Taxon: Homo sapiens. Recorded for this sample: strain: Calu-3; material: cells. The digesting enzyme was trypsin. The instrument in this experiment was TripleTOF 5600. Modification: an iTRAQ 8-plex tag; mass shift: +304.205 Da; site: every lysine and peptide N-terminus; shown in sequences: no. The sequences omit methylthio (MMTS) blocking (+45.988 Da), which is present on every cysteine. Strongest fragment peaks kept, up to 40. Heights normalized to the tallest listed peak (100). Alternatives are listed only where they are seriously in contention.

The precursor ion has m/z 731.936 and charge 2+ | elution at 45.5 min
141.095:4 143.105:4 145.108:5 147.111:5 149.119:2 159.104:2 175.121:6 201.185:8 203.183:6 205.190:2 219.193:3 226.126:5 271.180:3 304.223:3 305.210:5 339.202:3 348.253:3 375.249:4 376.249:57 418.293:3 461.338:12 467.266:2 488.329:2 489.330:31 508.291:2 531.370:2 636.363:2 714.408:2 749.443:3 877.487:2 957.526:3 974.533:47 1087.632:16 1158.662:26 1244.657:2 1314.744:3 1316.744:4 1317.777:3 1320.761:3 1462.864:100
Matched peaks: 175.121 -> y1 | 271.180 -> y2-NH3 | 339.202 -> internal IPQ | 348.253 -> a1 | 376.249 -> b1 | 461.338 -> a2 | 467.266 -> internal PQLQ | 489.330 -> b2 | 508.291 -> y4 | 749.443 -> y6 | 877.487 -> y7 | 957.526 -> y8-NH3 | 974.533 -> y8 | 1087.632 -> y9 | 1158.662 -> b8-NH3 | 1462.864 -> parent
Matches:
1. AIPQLQGYLR (99%)
Molecular formula: C60[13C]7H111N18[15N]O17; Monoisotopic mass: 1461.8611 Da; Intensity explained: 79%; Protein: Large ribosomal subunit protein eL6 (RPL6, Q02878); Taxon: Homo sapiens; Precursor neutral mass: 1461.857 Da; Order taken from the database: L5-Q6, G7-L9